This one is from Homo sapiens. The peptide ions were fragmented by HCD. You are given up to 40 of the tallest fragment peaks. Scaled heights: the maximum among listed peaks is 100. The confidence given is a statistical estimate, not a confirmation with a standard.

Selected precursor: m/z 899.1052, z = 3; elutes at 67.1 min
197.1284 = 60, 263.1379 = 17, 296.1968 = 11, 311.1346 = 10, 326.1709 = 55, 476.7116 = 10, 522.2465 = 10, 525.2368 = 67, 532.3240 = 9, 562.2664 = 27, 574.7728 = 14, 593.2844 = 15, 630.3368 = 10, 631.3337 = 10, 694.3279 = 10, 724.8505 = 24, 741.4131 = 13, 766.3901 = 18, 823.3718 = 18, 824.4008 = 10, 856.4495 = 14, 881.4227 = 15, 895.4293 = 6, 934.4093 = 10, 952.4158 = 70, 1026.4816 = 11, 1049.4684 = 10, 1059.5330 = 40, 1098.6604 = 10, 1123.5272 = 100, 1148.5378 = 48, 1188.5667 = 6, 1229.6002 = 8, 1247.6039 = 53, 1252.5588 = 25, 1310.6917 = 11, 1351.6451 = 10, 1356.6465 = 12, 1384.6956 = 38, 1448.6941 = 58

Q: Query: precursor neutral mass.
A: Evaluating 3 × (m/z − 1.00728) gives 2694.294 Da.

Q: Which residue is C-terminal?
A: It is phenylalanine (F).

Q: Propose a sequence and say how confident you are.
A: PTHWATEEPVVPVEPMESM(+15.99)LRPF
Estimated confidence: secure, 99%
Alternative assignments: none in contention

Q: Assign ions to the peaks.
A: y2 (263.1379), y4 (532.3240), y6 (766.3901), y7 (895.4293), y8 (1026.4816), y9 (1123.5272), y9++ (562.2664), y10 (1252.5588), y11 (1351.6451), y12 (1448.6941), y12++ (724.8505), b4 (522.2465), b5 (593.2844), b6 (694.3279), b7 (823.3718), b8 (952.4158), b8++ (476.7116), b9 (1049.4684), b9++ (525.2368), b10 (1148.5378), b10++ (574.7728), b11 (1247.6039), y9-CH4SO (1059.5330), y10-CH4SO (1188.5667), y12-CH4SO (1384.6956), b8-H2O (934.4093), b11-H2O (1229.6002), internal PV (197.1284), internal PVV (296.1968), internal EPV (326.1709)